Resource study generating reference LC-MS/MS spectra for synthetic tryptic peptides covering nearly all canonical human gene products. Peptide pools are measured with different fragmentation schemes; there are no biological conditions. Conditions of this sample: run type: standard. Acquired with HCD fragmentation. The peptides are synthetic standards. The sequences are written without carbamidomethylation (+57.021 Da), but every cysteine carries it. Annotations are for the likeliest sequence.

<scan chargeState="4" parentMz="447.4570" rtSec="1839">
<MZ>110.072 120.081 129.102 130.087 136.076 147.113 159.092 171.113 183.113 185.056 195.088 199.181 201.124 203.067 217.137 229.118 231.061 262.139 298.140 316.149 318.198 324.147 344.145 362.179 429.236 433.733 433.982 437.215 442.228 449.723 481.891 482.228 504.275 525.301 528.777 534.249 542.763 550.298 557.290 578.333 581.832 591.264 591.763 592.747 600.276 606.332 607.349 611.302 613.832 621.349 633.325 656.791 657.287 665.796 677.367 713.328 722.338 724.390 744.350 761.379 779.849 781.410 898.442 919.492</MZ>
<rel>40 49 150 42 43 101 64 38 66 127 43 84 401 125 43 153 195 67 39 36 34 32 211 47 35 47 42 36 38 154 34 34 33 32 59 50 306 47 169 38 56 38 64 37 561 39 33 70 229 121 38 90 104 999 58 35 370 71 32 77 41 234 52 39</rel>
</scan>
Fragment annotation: [(110.072, "imm(H)"), (129.102, "y1-H2O"), (130.087, "y1-NH3"), (147.113, "y1"), (159.092, "imm(W)"), (201.124, "a2"), (203.067, "internal DD-CO"), (229.118, "b2"), (231.061, "internal DD"), (262.139, "y2"), (316.149, "a3"), (324.147, "internal WH"), (344.145, "b3"), (362.179, "y8+++"), (449.723, "y7++"), (481.891, "y11+++"), (482.228, "y11+++ M+1"), (504.275, "y4"), (534.249, "y8-NH3++"), (542.763, "y8++"), (591.763, "y9-NH3++"), (600.276, "y9++"), (633.325, "y5"), (656.791, "y10-H2O++"), (657.287, "y10-NH3++"), (665.796, "y10++"), (713.328, "y11-H2O++"), (722.338, "y11++"), (744.350, "y6-NH3"), (761.379, "y6"), (779.849, "y12++"), (898.442, "y7")]
Interpretation: IDDLMDWHQENKDK - confident, 99%
Molecular formula: C76H115N21O27S